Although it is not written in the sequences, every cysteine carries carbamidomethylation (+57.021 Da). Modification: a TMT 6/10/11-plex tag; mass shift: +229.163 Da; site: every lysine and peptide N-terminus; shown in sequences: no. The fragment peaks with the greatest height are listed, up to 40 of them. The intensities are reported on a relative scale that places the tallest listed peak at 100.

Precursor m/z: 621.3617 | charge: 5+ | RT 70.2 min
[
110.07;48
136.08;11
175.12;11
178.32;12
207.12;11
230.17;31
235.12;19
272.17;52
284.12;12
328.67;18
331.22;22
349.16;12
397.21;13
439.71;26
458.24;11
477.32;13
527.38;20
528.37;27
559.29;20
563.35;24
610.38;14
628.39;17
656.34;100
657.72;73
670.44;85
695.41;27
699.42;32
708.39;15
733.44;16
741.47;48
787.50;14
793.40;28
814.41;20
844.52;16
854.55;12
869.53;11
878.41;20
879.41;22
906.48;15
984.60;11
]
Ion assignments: y(1) at 175.12, y(2) at 272.17, y(4) at 458.24, y(5) at 559.29, y(6) at 656.34, y(6)(2+) at 328.67, y(7) at 793.40, y(7)(2+) at 397.21, y(8) at 906.48, y(13)(2+) at 708.39, b(1) at 331.22, b(4) at 628.39, b(5) at 699.42, b(7) at 869.53, b(9)(2+) at 670.44, b(11)(2+) at 787.50, b(12)(2+) at 844.52, b(12)(3+) at 563.35, b(15)(3+) at 657.72, b(16)(3+) at 695.41, b(4)-H2O at 610.38, internal PH-CO at 207.12, internal PH at 235.12, internal PAD at 284.12, internal PHN at 349.16, internal GLK at 528.37, imm(H) at 110.07, intact tag at 230.17
Ranking:
  TPLSALGLKPHNPADILLHPTGEPR (0.99)
PTMs: only the fixed ones
Formula: C135[13C]8H234N36[15N]2O38
Share of listed intensity explained: 77%
Cleavages seen: 16 of 24
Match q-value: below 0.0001
Protein: Tensin-1 (TNS1, Q9HBL0)
Position in protein: 1103-1127
Species: Homo sapiens
Residues the ladder does not order: P2-S4, L6-G7, L8-K9, P10-H11, P13-D15, G22-E23

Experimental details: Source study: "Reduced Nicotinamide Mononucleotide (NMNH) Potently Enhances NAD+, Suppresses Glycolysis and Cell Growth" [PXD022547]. The sample under study is from Homo sapiens. The sample: material: cultured cells. Proteolysis: trypsin. MS instrument: Orbitrap Fusion Lumos | fragmentation: HCD.